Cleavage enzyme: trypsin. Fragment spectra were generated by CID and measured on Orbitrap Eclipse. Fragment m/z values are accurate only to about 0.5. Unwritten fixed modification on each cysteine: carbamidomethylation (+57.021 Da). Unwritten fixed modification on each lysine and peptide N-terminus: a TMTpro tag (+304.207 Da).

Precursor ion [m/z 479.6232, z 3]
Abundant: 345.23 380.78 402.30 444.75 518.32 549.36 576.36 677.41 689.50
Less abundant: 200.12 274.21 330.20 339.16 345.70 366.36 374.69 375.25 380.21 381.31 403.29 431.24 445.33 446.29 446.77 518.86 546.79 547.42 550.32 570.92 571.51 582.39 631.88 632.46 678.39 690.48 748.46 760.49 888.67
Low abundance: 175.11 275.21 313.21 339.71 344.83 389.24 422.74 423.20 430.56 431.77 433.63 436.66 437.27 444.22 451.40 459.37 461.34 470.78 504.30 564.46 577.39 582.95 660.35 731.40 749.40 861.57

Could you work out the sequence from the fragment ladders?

Since the precursor at m/z 479.6232 has charge 3+, its neutral mass is 1435.848 Da.

y series, C-terminal end first, starting from the mass of water plus a proton (19.018):
y1 175.11: +156.09 = R
y2 274.21: +99.10 = V
y3 345.23: +71.02 = A
y4 402.30: +57.07 = G
y5 549.36: +147.06 = F
y6 677.41: +128.05 = Q
y7 748.46: +71.05 = A
y8 861.57: +113.11 = L/I
Final y -> MH+: 575.29 = a gap consistent with D + R, after taking off the terminal +304.21

The b series is read from the N-terminus and starts from a proton (1.007):
b ion 576.36: +575.35 = a gap consistent with D + R, after taking off the terminal +304.21
b ion 689.50: +113.14 = L/I
b ion 760.49: +70.99 = A
b ion 888.67: +128.18 = Q

So far the sequence reads [575.35]LAQFGAVR, with masses in place of the unread parts. L stands for leucine or isoleucine, which have the same mass.

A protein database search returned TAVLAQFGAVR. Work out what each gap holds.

575.35 Da is [+304.2071]-TAV, whose residues add up to 575.360.
Calculated mass 1435.847 Da; observed 1435.848 Da.

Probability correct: 99%
Assignments:
mz,ion
175.11,y1 +R
274.21,y2 +V
345.23,y3 +A
402.30,y4 +G
549.36,y5 +F
677.41,y6 +Q
339.16,y6++
748.46,y7 +A
374.69,y7++
861.57,y8 +L
431.24,y8++
576.36,b3 +TAV
689.50,b4 +L
760.49,b5 +A
380.78,b5++
888.67,b6 +Q
444.75,b6++
518.32,b7++ +F
546.79,b8++ +G
582.39,b9++ +A
631.88,b10++ +V
459.37,b2-H2O
403.29,y4 13C
550.32,y5 13C
577.39,b3 13C
678.39,y6 13C
690.48,b4 13C
749.40,y7 13C